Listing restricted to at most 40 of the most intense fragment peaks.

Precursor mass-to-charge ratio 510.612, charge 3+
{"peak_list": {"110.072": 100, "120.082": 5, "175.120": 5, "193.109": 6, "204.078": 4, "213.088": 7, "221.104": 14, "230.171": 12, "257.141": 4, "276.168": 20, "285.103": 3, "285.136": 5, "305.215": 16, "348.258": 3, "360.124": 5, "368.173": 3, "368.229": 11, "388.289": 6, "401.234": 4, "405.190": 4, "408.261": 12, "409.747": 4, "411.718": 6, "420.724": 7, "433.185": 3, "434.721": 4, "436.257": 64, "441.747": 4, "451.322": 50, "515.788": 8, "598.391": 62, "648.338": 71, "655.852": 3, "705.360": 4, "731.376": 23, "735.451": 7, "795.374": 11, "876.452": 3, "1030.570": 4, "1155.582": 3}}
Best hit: (+304.21)-MPDM(+15.99)HFK(+304.21) (0.99)
PTMs: a TMTpro tag on the N-terminus, oxidation on M4 and a TMTpro tag on K7; Chemical formula: C56[13C]14H110N12[15N]4O17S2; Monoisotopic mass: 1528.8027 Da; Share of listed intensity explained: 79%; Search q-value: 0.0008
Matched peaks:
451.322	y(1)
598.391	y(2)
735.451	y(3)
368.229	y(3)^2+
441.747	y(4)^2+
436.257	b(1)
648.338	b(3)
795.374	b(4)
409.747	y(4)-CH4SO^2+
1030.570	y(6)-CH4SO
731.376	b(4)-CH4SO
408.261	a(1)
213.088	int(PD)
257.141	int(HF-CO)
285.103	int(M(+15.99)H)
285.136	int(HF)
360.124	int(PDM(+15.99))
110.072	Imm-H
120.082	Imm-F
305.215	tag ion

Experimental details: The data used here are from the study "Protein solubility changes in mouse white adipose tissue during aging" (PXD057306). organism=Mus musculus. Tissue fractions run on short SDS gels, in-gel trypsin digestion, 18-plex TMT labeling, pooling, basic pH reverse phase fractionation; nano C18 90 min gradient, Q Exactive HF data-dependent HCD MS/MS. Sample conditions: run type: fraction series; material: white adipose tissue; fraction: basic pH reverse phase fraction 34. Proteins were digested with trypsin. Spectra were acquired by HCD fragmentation; the instrument was Q Exactive HF.